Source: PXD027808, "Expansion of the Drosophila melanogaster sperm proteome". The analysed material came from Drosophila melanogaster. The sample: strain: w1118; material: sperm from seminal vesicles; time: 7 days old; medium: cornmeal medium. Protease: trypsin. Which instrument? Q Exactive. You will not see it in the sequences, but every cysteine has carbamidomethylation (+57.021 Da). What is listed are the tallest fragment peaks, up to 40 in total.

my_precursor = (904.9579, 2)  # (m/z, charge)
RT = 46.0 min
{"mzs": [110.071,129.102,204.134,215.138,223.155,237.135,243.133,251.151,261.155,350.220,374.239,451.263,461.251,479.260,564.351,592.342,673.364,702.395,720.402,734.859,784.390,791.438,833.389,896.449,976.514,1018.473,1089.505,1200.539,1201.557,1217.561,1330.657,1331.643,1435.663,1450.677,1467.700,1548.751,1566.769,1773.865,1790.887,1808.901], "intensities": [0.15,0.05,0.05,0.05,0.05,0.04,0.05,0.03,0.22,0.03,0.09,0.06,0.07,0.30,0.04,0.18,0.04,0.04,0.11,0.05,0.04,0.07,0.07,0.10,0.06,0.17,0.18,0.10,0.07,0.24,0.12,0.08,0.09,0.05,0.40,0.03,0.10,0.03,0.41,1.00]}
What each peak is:
y2 +GK	204.134
y3 +G	261.155
y4 +I	374.239
y7 +GNQ	673.364
y8 +C	833.389
y10 +GQ	1018.473
y11 +A	1089.505
y12 +Q	1217.561
y13 +I	1330.657
y14 +H	1467.700
y15 +V	1566.769
b2 +EI	243.133
b4 +VH	479.260
b5 +I	592.342
b6 +Q	720.402
b7 +A	791.438
b9 +GQ	976.514
b13	1435.663
b14 +I	1548.751
y1-H2O	129.102
y12-NH3	1200.539
y14-NH3	1450.677
b4-H2O	461.251
b6-H2O	702.395
a2	215.138
a4	451.263
a5	564.351
parent-NH3++	896.449
parent	1808.901
internal HI-CO	223.155
internal VH	237.135
internal HI	251.151
internal IVH	350.220
immonium H	110.071
Candidate peptides:
- EIVHIQAGQCGNQIGGK (confidence 99%)
Modifications: only the fixed ones | Precursor error: +0.7 ppm | Backbone bonds with an ion: 11 of 16 | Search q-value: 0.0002 | Observed mass: 1807.901 Da